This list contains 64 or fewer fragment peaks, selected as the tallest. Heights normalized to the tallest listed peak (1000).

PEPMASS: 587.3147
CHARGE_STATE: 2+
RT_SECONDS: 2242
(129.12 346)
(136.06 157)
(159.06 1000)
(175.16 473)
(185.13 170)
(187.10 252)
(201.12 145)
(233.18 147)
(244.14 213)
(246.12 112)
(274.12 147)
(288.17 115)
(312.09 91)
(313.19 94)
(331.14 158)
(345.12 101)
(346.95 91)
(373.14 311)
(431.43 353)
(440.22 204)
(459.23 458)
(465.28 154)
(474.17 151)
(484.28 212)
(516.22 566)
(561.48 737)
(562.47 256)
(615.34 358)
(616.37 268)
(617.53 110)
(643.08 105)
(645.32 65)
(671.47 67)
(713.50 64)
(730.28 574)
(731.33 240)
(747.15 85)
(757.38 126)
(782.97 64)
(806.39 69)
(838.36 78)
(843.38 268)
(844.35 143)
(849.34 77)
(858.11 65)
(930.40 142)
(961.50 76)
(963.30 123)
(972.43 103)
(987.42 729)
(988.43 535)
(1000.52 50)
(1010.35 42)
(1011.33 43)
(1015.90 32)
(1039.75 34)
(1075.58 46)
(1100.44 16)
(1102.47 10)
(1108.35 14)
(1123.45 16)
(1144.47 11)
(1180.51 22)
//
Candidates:
1. SVGSLDVGGGGLR, near certain
Modified residues: none | Calculated mass: 1172.6149 Da | Matched intensity: 53% | Protein: PHD and RING finger domain-containing protein 1 isoform X1 (phrf1.S, A0A8J0V9T6) | Order taken from the database: S1-V2
Peaks accounted for: 175.16 [y1], 288.17 [y2], 345.12 [y3], 459.23 [y5], 516.22 [y6], 615.34 [y7], 730.28 [y8], 843.38 [y9], 930.40 [y10], 987.42 [y11], 187.10 [b2], 244.14 [b3], 331.14 [b4], 313.19 [b4-H2O], 159.06 [a2], 731.33 [y8 isotope], 844.35 [y9 isotope], 988.43 [y11 isotope]

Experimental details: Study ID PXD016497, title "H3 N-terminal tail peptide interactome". The sample material stems from Xenopus laevis. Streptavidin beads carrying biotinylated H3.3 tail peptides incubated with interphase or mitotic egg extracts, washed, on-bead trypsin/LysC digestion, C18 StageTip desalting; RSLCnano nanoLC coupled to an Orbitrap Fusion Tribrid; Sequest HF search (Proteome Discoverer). The sample: material: egg extract; extract: biotinylated H3.3 N-terminal tail peptide pull-down, streptavidin beads. Digestion enzyme: trypsin. Fragmented using HCD. The fragment scans are low resolution (about ±0.5 m/z).